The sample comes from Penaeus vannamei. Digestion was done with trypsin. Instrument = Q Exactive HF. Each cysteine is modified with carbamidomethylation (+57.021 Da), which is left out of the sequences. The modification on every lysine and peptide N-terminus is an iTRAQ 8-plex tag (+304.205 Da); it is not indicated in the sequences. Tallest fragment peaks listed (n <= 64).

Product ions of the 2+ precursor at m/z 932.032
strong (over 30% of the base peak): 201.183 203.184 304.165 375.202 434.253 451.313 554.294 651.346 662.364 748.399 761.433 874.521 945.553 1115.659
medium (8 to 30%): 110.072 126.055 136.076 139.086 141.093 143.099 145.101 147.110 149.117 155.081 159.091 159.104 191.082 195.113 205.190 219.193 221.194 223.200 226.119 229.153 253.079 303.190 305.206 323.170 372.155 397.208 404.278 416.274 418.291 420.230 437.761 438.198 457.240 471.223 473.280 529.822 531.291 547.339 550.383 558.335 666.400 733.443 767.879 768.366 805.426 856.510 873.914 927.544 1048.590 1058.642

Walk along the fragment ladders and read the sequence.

The neutral mass is 1862.049 Da for the 2+ precursor at m/z 932.032.

y ladder (C-terminus first), start = water + proton (19.018):
y(n) 457.240: +438.222 = a gap that this step does not resolve
y(n) 554.294: +97.054 = P
y(n) 651.346: +97.052 = P
y(n) 748.399: +97.053 = P
y(n) 805.426: +57.027 = G
Remaining mass between the last y ion and MH+: 1057.63 = a gap that this step does not resolve

The b ladder begins at 1.007 (a proton) and is read from the N-terminus:
b1 434.253: +433.246 = E with the terminal +304.21
b2 547.339: +113.086 = L/I
b3 662.364: +115.025 = D
b4 761.433: +99.069 = V
b5 874.521: +113.088 = L/I
b6 945.553: +71.032 = A
b7 1058.642: +113.089 = L/I
b8 1115.659: +57.017 = G

Reading, N- to C-terminus: ELDVLALGPPP[438.222] (unresolved stretches are given as masses). Leu and Ile weigh the same, so both are written L.

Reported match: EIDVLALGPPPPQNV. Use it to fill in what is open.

- PQNV: calculated 438.223, observed 438.222
Peptide mass: 1862.046 Da (calculated).

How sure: 99%
What each peak is: y4 457.24 | y5 554.29 | y6 651.35 | y7 748.40 | y8 805.43 | b1 434.25 | b2 547.34 | b3 662.36 | b4 761.43 | b5 874.52 | b6 945.55 | b7 1058.64 | b8 1115.66 | b5-H2O 856.51 | b6-H2O 927.54 | a4 733.44 | int(GP) 155.08 | int(PP) 195.11 | int(PQ) 226.12 | int(PPQ) 323.17